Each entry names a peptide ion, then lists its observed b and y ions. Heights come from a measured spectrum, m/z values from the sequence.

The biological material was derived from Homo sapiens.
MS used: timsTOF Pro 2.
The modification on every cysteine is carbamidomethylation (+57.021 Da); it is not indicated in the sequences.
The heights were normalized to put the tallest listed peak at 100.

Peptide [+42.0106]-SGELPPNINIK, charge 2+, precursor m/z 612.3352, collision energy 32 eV
[316.114,23] b3+; [374.240,6] y3+
[429.198,6] b4+; [487.324,5] y4+
[526.251,9] b5+; [601.367,8] y5+
[698.420,14] y6+; [795.472,100] y7+
[850.430,21] b8+; [908.556,10] y8+
[1077.557,6] b10+

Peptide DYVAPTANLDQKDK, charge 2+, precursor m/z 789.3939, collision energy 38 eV
[279.098,63] b2+; [378.166,77] b3+
[390.235,27] y3+; [449.203,53] b4+
[518.293,18] y4+; [546.256,10] b5+
[633.320,20] y5+; [647.304,18] b6+
[718.341,23] b7+; [746.404,19] y6+
[832.384,20] b8+; [860.447,18] y7+
[931.484,29] y8+; [945.468,21] b9+
[1032.532,22] y9+; [1060.495,13] b10+
[1129.585,100] y10+; [1200.622,40] y11+
[1299.690,4] y12+; [1431.675,12] b13+

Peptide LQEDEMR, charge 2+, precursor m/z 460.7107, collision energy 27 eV
[242.150,11] b2+; [306.159,8] y2+
[371.193,3] b3+; [435.202,24] y3+
[486.219,2] b4+; [550.229,22] y4+
[679.272,100] y5+; [807.330,31] y6+

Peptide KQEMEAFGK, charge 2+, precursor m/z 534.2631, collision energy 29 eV
[257.161,47] b2+; [351.203,32] y3+
[386.203,10] b3+; [422.240,43] y4+
[517.244,49] b4+; [551.282,53] y5+
[646.286,38] b5+; [682.323,16] y6+
[717.324,100] b6+; [811.365,65] y7+
[864.392,33] b7+; [921.413,28] b8+
[939.424,65] y8+

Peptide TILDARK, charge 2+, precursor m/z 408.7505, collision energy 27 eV
[215.139,8] b2+; [328.223,1] b3+
[374.251,27] y3+; [443.250,2] b4+
[489.278,61] y4+; [602.362,100] y5+
[670.388,1] b6+; [715.446,9] y6+

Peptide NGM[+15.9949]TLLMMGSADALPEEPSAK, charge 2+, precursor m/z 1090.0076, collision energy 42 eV
[402.235,62] y4+; [533.239,43] b5+
[757.373,84] y7+; [777.363,100] b7+
[870.457,69] y8+; [908.404,91] b8+
[1056.521,31] y10+; [1127.558,57] y11+
[1271.611,15] y13+

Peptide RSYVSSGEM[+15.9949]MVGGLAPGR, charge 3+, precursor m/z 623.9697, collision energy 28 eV
[329.193,52] y3+; [369.182,29] b7++
[400.230,11] y4+; [506.272,39] b4+
[507.221,39] b9++; [570.336,34] y6+
[572.742,50] b10++; [622.276,31] b11++
[627.357,100] y7+; [650.787,24] b12++
[679.297,31] b13++; [680.336,11] b6+
[726.426,29] y8+; [737.358,27] b7+
[857.466,17] y9+; [866.400,15] b8+
[1013.436,14] b9+; [1144.476,25] b10+

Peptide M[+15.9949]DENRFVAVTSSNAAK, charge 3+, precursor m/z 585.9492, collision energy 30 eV
[218.150,11] y2+; [263.070,4] b2+
[289.187,9] y3+; [331.632,6] b5++
[339.674,16] y7++; [389.209,17] y8++
[392.112,14] b3+; [403.230,9] y4+
[405.166,20] b6++; [454.700,15] b7++
[490.219,9] b8++; [490.262,12] y5+
[539.753,38] b9++; [577.294,30] y6+
[590.277,13] b10++; [625.846,9] y12++
[662.256,13] b5+; [678.342,100] y7+
[682.868,15] y13++; [747.389,18] y14++
[777.410,27] y8+; [804.902,17] y15++
[809.325,6] b6+; [848.447,25] y9+
[908.393,20] b7+; [947.516,9] y10+
[979.430,28] b8+; [1078.499,13] b9+
[1094.584,5] y11+

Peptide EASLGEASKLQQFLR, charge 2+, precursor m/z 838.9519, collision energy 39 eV
[288.119,54] b3+; [288.203,64] y2+
[435.271,77] y3+; [563.330,76] y4+
[587.267,100] b6+; [658.304,63] b7+
[691.389,70] y5+; [745.336,43] b8+
[804.473,79] y6+; [873.431,25] b9+
[932.568,56] y7+; [986.515,28] b10+
[1019.600,26] y8+; [1090.637,55] y9+
[1219.679,44] y10+; [1242.632,41] b12+
[1276.701,63] y11+; [1389.701,61] b13+
[1389.785,25] y12+

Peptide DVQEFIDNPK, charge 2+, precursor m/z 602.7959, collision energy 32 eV
[215.103,19] b2+; [244.166,32] y2+
[343.161,18] b3+; [358.208,16] y3+
[472.204,53] b4+; [473.235,60] y4+
[586.320,60] y5+; [619.272,4] b5+
[732.356,22] b6+; [733.388,66] y6+
[862.430,100] y7+; [990.489,52] y8+